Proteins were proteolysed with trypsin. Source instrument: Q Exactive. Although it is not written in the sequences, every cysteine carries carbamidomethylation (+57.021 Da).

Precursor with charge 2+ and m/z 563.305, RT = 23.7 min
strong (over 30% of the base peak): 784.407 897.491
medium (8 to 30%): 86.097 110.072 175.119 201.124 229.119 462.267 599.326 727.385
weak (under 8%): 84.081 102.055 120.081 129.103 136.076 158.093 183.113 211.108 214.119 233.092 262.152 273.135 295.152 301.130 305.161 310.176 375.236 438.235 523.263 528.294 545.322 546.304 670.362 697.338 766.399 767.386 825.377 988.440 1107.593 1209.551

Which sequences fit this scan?
EVIGGAHSISR, high

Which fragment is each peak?
86.097 = L/I immonium | 102.055 = a1 | 110.072 = H immonium | 158.093 = y1-NH3 | 175.119 = y1 | 201.124 = a2 | 211.108 = b2-H2O | 229.119 = b2 | 262.152 = y2 | 375.236 = y3 | 438.235 = b5-H2O | 462.267 = y4 | 599.326 = y5 | 670.362 = y6 | 727.385 = y7 | 766.399 = y8-H2O | 767.386 = y8-NH3 | 784.407 = y8 | 897.491 = y9